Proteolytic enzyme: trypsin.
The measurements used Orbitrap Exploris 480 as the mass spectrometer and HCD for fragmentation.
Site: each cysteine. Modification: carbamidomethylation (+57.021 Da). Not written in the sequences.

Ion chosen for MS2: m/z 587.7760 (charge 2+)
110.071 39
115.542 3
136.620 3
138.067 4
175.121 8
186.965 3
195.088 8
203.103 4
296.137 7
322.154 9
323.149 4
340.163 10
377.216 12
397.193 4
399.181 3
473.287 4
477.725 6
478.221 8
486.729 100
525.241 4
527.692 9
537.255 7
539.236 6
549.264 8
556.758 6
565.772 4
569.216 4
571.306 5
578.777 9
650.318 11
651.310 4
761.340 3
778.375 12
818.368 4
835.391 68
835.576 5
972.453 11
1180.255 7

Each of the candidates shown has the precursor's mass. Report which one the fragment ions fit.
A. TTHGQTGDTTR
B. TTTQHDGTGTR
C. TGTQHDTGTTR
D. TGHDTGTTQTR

Candidate A. Number of matched b and y ions: 12 for A, 5 for B, 5 for C and 3 for D.

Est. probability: 99%
Peak annotations: 486.729: y9++, 835.391: y8, 110.071: imm(H), 778.375: y7, 377.216: y3, 972.453: y9, 650.318: y6, 340.163: b3, 578.777: p-H2O++, 322.154: b3-H2O, 175.121: y1, 195.088: HG internal, 478.221: y9-NH3++, 549.264: y5, 296.137: THG internal, 537.255: y10++, 477.725: y9-H2O++, 818.368: y8-NH3, 323.149: HGQ internal, 525.241: b5, 203.103: b2, 761.340: y7-NH3